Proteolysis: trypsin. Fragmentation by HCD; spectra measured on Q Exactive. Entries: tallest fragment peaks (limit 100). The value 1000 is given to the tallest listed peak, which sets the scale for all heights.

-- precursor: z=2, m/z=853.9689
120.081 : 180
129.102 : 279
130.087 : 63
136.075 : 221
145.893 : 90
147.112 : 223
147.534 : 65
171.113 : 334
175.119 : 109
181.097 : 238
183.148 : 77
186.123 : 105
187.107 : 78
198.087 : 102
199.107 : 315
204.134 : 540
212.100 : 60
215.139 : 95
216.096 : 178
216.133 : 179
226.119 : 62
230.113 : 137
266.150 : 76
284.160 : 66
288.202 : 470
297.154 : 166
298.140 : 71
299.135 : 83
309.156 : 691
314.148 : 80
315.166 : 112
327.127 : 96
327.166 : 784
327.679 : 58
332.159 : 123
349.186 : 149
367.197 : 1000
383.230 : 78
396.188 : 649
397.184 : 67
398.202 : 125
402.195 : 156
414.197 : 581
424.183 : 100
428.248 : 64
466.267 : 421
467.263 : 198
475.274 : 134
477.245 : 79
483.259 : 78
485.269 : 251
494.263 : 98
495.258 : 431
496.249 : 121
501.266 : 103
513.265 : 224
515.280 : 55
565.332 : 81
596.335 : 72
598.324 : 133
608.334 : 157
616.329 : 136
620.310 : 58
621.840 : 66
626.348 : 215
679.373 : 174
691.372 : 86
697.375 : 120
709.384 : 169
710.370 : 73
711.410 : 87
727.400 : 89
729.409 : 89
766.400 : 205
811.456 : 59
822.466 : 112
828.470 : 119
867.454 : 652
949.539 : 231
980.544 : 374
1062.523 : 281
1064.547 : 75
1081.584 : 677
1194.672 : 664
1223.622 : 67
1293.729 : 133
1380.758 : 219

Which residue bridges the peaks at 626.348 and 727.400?
The match is threonine (T): gap 101.052, residue mass 101.048.

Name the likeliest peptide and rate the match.
PTQSVLTITSNVVYGK
Reliability: 0.99

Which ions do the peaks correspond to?
147.112: y1 | 204.134: y2 | 367.197: y3 | 466.267: y4 | 565.332: y5 | 679.373: y6 | 766.400: y7 | 867.454: y8 | 980.544: y9 | 1081.584: y10 | 1194.672: y11 | 1293.729: y12 | 1380.758: y13 | 199.107: b2 | 327.166: b3 | 414.197: b4 | 513.265: b5 | 626.348: b6 | 727.400: b7 | 129.102: y1-18 | 130.087: y1-17 | 186.123: y2-18 | 187.107: y2-17 | 349.186: y3-18 | 1064.547: y10-17 | 181.097: b2-18 | 309.156: b3-18 | 396.188: b4-18 | 495.258: b5-18 | 608.334: b6-18 | 709.384: b7-18 | 710.370: b7-17 | 822.466: b8-18 | 171.113: a2 | 485.269: a5 | 198.087: internal QS-18 | 212.100: internal TQ-18 | 215.139: internal LT | 216.096: internal QS | 230.113: internal TQ | 297.154: internal QSV-18 | 315.166: internal QSV | 402.195: internal TSNV | 428.248: internal QSVL | 136.075: immonium Y

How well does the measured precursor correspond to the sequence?
Computed m/z 853.9698, giving -1.1 ppm error.